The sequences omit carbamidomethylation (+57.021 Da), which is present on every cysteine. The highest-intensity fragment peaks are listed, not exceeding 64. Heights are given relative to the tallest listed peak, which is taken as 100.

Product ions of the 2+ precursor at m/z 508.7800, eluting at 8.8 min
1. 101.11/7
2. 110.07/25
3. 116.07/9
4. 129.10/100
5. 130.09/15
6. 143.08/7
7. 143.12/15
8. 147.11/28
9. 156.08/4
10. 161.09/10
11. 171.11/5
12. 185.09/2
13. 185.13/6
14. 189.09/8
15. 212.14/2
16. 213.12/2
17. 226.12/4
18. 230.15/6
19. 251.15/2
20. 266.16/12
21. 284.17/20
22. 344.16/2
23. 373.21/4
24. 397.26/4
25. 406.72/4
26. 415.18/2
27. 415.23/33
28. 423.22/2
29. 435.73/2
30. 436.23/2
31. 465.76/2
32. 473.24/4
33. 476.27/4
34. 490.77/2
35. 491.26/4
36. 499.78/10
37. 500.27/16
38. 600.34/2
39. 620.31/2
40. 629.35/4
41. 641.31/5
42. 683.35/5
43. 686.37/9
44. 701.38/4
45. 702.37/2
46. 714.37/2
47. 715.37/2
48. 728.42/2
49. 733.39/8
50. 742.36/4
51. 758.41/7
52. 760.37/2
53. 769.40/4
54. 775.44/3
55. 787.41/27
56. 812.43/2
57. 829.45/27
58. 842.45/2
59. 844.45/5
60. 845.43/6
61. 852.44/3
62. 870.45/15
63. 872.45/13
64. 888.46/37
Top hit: KTTGTMIHK
Confidence in the match: 0.90
Runners-up: n/a
Mods: none; Molecular formula: C43H77N13O13S; Intensity explained: 62%; Cleavages seen: 6 of 8; Protein: Protein mono-ADP-ribosyltransferase PARP4 (PARP4, Q9UKK3); Location: 1118-1126; Stretches of unproven order: G4-M6
Annotated peaks: y1 147.11; y2 284.17; y3 397.26; y6 686.37; y7 787.41; y8 888.46; b2 230.15; b6 620.31; b7 733.39; b8 870.45; b8++ 435.73; y1-H2O 129.10; y1-NH3 130.09; y2-H2O 266.16; y7-H2O 769.40; y8-NH3++ 436.23; b2-H2O 212.14; b2-NH3 213.12; b8-H2O 852.44; a1 101.11; a8 842.45; precursor-H2O++ 499.78; precursor-NH3++ 500.27; internal-IH 251.15; immonium H 110.07

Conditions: The sample was taken from Homo sapiens. The sample: strain: SUP-B15; material: cells; extract: HLA class I bound peptides (immunoprecipitation); method: Q Exactive. The technique used to fragment the peptides was HCD.